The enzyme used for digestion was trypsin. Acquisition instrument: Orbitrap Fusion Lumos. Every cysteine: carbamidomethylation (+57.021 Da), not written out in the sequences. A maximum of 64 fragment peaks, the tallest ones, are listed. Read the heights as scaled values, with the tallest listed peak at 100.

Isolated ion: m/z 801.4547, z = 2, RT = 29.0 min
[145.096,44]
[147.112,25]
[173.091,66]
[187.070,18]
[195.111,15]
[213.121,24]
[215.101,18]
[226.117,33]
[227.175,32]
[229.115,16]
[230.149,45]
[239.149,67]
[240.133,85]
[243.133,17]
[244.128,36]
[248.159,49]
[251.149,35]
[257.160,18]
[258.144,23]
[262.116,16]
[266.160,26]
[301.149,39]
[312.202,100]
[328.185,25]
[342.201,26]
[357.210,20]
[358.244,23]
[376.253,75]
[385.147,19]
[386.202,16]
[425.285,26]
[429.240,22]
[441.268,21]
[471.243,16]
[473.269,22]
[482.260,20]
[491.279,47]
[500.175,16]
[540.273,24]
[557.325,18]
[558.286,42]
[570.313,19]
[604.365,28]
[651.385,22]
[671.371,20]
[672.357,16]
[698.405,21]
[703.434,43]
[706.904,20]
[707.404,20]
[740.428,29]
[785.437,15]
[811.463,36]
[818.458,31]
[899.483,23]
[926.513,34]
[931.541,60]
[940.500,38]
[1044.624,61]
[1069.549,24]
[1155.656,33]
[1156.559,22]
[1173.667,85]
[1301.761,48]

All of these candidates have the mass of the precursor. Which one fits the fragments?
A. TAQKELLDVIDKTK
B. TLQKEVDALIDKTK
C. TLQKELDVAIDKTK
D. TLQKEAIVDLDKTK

A = TAQKELLDVIDKTK.

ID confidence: confident, 99%
Fragment annotation: 147.112 y1; 248.159 y2; 376.253 y3; 491.279 y4; 604.365 y5; 703.434 y6; 818.458 y7; 931.541 y8; 1044.624 y9; 1173.667 y10; 1301.761 y11; 651.385 y11^2; 173.091 b2; 301.149 b3; 429.240 b4; 558.286 b5; 671.371 b6; 899.483 b8; 230.149 y2-18; 358.244 y3-18; 473.269 y4-18; 1155.656 y10-18; 706.904 y12-17^2; 540.273 b5-18; 145.096 a2; 215.101 internal DV; 227.175 internal LL; 240.133 internal KE-18; 243.133 internal EL; 244.128 internal DK; 257.160 internal QK; 258.144 internal KE; 328.185 internal LDV; 342.201 internal LLD; 357.210 internal IDK; 386.202 internal QKE; 441.268 internal LLDV; 471.243 internal ELLD; 707.404 y12-17^2 M+1